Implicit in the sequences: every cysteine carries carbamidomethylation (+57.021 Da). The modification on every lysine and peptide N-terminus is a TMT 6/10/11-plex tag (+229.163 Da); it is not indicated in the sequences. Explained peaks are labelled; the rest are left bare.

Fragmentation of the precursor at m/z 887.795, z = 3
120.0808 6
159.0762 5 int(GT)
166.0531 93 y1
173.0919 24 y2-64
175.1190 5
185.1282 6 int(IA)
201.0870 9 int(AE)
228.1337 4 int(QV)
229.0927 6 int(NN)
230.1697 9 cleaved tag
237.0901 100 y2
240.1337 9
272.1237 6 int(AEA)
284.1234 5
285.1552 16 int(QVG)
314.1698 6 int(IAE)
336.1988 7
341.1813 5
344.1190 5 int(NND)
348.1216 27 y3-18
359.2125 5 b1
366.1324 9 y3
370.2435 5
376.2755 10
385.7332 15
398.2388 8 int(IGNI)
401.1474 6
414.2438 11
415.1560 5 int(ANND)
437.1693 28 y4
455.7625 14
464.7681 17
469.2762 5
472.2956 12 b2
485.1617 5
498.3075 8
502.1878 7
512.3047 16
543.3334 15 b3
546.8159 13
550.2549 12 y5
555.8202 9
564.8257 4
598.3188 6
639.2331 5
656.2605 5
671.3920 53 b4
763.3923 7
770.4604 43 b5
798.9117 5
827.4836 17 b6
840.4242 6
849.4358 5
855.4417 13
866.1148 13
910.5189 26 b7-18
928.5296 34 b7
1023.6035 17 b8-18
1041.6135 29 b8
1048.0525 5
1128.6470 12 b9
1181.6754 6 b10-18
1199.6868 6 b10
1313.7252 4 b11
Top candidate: EIAQVGTISANNDATIGNIIAEAM[+15.9949] (prob. 99%)
PTMs: oxidation on M24; Calculated monoisotopic mass: 2660.3530 Da; Intensity explained: 72%; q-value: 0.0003; Measured neutral mass: 2660.363 Da; Cleavage: one end was not made by the enzyme; Stretches of unproven order: N12-I19

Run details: The sample originates from Oceanidesulfovibrio marinus. Sample details: run type: fraction series; strain: CS1; material: cells. The protease here was trypsin. Spectra were acquired by HCD fragmentation; the instrument was Q Exactive Plus.